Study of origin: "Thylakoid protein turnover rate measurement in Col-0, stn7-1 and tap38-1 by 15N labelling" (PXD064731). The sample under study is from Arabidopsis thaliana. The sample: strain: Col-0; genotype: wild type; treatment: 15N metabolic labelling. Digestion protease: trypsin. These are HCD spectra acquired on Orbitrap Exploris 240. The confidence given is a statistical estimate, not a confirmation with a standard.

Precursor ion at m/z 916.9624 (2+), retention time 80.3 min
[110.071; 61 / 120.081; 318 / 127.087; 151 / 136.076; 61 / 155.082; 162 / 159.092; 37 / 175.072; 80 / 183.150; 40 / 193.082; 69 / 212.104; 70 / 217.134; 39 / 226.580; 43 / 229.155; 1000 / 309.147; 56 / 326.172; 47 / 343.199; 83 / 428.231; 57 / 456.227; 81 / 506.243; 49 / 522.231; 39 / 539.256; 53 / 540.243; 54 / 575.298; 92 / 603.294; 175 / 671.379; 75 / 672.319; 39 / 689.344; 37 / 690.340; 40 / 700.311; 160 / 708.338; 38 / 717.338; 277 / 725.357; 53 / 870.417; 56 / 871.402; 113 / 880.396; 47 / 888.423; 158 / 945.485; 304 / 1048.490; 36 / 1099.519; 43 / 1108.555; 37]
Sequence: GLAGSGNPAYPGGPFFNPL
Confidence: 90%
Other possibilities: -
Modified residues: none
Cleavages seen: 5 of 18
Protein's organism: Arabidopsis thaliana
Specificity: one end was not made by the enzyme
Residues the ladder does not order: G1-A9, P11-G13, P14-F16, P18-L19
Identified fragments:
ion	m/z
imm F	120.081
int(PG-CO)	127.087
imm Y	136.076
int(PG)	155.082
int(NP)	212.104
y2+	229.155
y3-NH3+	326.172
y3+	343.199
int(PGGPF)	456.227
int(PFFN)	506.243
b7-H2O+	539.256
b7-NH3+	540.243
int(PFFNP)	603.294
b9-NH3+	708.338
b9+	725.357
b10-H2O+	870.417
b10-NH3+	871.402
b10+	888.423
y9+	945.485
b13+	1099.519
y10+	1108.555